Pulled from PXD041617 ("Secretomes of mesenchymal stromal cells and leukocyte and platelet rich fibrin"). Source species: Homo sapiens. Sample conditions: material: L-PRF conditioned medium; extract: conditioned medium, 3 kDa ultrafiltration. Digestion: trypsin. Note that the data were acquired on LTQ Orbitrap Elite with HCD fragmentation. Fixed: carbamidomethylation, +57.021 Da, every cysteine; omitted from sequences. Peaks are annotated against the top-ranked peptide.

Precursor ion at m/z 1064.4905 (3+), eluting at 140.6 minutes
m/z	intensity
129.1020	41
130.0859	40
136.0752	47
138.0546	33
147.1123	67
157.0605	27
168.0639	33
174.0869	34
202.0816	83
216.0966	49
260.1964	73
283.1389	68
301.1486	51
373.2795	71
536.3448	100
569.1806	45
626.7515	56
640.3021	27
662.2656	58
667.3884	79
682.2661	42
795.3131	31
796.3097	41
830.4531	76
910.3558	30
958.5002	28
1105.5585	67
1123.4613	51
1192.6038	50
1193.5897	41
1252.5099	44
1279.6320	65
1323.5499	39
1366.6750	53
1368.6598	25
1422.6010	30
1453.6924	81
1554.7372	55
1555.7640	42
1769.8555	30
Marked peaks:
* 147.11 = y1
* 260.20 = y2
* 373.28 = y3
* 536.34 = y4
* 667.39 = y5
* 830.45 = y6
* 958.50 = y7
* 1105.56 = y8
* 1192.60 = y9
* 1279.63 = y10
* 1366.68 = y11
* 1453.69 = y12
* 1554.74 = y13
* 1769.86 = y15
* 202.08 = b2
* 301.15 = b3
* 569.18 = b5
* 682.27 = b6
* 796.31 = b7
* 910.36 = b8
* 1123.46 = b10
* 1252.51 = b11
* 1323.55 = b12
* 1422.60 = b13
* 129.10 = y1-H2O
* 130.09 = y1-NH3
* 283.14 = b3-H2O
* 174.09 = a2
* 216.10 = internal-SQ
* 136.08 = Y immonium
Peptide: NSVDELNNNVEAVSQTSSSSFQYMYLLK with an aluminium ion in place of three protons (+23.958 Da); the site is not settled (confidence 0.90)
From protein: Fibrinogen beta chain (FGB, P02675)
Position in protein: 125-152